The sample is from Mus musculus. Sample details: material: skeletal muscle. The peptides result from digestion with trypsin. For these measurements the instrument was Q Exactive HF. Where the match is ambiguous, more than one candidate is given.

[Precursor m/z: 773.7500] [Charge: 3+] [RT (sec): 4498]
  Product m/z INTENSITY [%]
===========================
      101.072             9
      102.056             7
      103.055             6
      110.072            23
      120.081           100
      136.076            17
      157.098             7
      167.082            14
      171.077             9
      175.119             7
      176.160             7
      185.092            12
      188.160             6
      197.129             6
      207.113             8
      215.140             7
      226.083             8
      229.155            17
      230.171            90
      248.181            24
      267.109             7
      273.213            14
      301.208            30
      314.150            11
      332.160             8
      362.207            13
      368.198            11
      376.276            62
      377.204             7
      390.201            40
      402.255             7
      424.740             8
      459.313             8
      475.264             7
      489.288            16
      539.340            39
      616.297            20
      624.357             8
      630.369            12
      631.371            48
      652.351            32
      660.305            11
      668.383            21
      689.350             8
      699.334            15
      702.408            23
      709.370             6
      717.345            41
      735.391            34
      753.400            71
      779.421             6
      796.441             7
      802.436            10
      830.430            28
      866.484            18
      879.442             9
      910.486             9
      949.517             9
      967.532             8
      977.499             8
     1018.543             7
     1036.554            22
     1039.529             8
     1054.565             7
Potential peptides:
* [TMT6plex]-ATSYTITSLIENQEYK[TMT6plex], probability 90%
Molecular formula: C98[13C]8H169N21[15N]2O34; Theoretical neutral mass: 2318.2411 Da; Bond coverage: 14 of 15; Source protein: Titin (Ttn, A2ASS6); Species: Mus musculus
Fragment assignments: 101.072 = immonium Q | 102.056 = immonium E | 136.076 = immonium Y | 230.171 = tag ion | 273.213 = a(1) | 301.208 = b(1) | 376.276 = y(1) | 402.255 = b(2) | 489.288 = b(3) | 539.340 = y(2) | 624.357 = a(4) | 652.351 = b(4) | 668.383 = y(3) | 735.391 = b(5)-18 | 753.400 = b(5) | 779.421 = y(4)-17 | 796.441 = y(4) | 866.484 = b(6) | 910.486 = y(5) | 949.517 = b(7)-18 | 967.532 = b(7) | 1036.554 = b(8)-18 | 1039.529 = y(6) | 1054.565 = b(8)